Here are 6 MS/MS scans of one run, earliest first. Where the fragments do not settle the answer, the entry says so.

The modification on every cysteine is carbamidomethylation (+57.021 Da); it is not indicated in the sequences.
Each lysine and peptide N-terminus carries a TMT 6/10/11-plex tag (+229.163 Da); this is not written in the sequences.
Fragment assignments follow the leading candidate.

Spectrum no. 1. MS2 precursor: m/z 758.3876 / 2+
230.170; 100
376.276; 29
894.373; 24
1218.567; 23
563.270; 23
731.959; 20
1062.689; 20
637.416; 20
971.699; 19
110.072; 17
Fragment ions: [(230.170, "cleaved tag"), (376.276, "y1"), (563.270, "b3"), (894.373, "b6")]
Proposed sequence: SMDSEDFVK
P(correct): 0.90
Could also be: none
Share of listed intensity explained: 59%

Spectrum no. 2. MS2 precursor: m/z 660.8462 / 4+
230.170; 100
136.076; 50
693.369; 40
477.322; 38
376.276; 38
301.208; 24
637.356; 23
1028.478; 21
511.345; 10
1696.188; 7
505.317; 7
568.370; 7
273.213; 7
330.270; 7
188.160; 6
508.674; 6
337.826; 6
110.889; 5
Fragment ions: [(136.076, "immonium Y"), (230.170, "cleaved tag"), (273.213, "a1"), (301.208, "b1"), (376.276, "y1"), (477.322, "y2"), (511.345, "b3"), (568.370, "b4"), (637.356, "y3"), (693.369, "b9++"), (1028.478, "b8")]
Proposed sequence: APLGDDDDKIVGGYECTK
P(correct): 0.90
Could also be: none
Share of listed intensity explained: 89%

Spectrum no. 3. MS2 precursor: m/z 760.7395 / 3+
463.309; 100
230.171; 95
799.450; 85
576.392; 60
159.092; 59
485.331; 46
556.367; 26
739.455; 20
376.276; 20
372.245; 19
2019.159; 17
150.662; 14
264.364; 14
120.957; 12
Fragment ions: [(159.092, "immonium W"), (230.171, "cleaved tag"), (372.245, "b2"), (376.276, "y1"), (463.309, "y2"), (485.331, "b3"), (556.367, "b4"), (576.392, "y3"), (739.455, "y4"), (799.450, "b6")]
Proposed sequence: AALAQDPSWNEQYISK via the M+1 peak
P(correct): 0.98
Could also be: none
Share of listed intensity explained: 90%

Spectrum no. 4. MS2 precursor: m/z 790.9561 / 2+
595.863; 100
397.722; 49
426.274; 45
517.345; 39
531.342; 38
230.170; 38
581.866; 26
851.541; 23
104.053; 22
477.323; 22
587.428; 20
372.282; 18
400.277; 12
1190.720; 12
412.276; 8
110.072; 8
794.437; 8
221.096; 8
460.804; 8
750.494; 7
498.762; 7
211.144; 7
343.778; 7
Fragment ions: [(104.053, "immonium M"), (211.144, "int(PL)"), (221.096, "y2"), (230.170, "cleaved tag"), (531.342, "b5++"), (587.428, "b1"), (595.863, "b6++"), (750.494, "b2"), (851.541, "b3"), (1190.720, "b6")]
Proposed sequence: KYTPLEVAMA
P(correct): 0.99
Could also be: none
Share of listed intensity explained: 52%

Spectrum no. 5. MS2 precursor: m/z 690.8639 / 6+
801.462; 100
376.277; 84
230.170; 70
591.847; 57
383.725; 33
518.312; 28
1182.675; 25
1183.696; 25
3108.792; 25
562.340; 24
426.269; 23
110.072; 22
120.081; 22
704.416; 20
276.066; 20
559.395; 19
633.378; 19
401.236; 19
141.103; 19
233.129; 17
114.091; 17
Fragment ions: [(110.072, "immonium H"), (120.081, "immonium F"), (230.170, "cleaved tag"), (276.066, "int(CD)"), (376.277, "y1"), (383.725, "b5++"), (401.236, "y6++"), (518.312, "b8++"), (562.340, "y3"), (591.847, "b9++"), (633.378, "y4"), (704.416, "y5"), (801.462, "y6"), (1182.675, "b9")]
Proposed sequence: LQHGTIVGFPNSQPYEGNILEAQCDILIPAAGEK via the M+2 peak
P(correct): 0.40
Could also be: LQHGTIVGFPNSQPYEGN(deam)ILEAQCDILIPAAGEK via the M+1 peak, probability 0.10; LQHGTIVGFPN(deam)SQPYEGNILEAQCDILIPAAGEK via the M+1 peak, probability 0.05; something else, probability 0.45
The 1 Da shift has two readings: isotope or deamidation.

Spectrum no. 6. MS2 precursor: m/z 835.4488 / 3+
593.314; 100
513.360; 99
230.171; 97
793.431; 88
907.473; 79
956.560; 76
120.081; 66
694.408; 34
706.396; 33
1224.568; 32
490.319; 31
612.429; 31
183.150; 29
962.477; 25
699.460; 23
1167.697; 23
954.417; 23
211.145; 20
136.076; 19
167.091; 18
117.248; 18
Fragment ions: [(120.081, "immonium F"), (230.171, "cleaved tag"), (513.360, "b3"), (612.429, "b4"), (699.460, "b5"), (956.560, "b7"), (962.477, "y8"), (1224.568, "y10")]
Proposed sequence: IGIVSQEPILFDCSIAENIR via the M+1 peak
P(correct): 0.90
Could also be: none
Share of listed intensity explained: 47%

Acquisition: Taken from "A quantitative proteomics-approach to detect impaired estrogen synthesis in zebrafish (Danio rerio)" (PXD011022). Species sampled: Danio rerio. Zebrafish were exposed for 21 days to the aromatase inhibitor fadrozole at 0, 0.1, 1 and 10 µg/L in a fish short-term reproduction assay to link aromatase inhibition with reproductive effects. Liver and gonad proteomes of each sex were quantified by TMT-6plex, with the dose groups and replicates pooled into one multiplexed run per tissue. Conditions of this sample: material: liver; time: 21 days exposure. The enzyme used for digestion was trypsin. Source instrument: Q Exactive.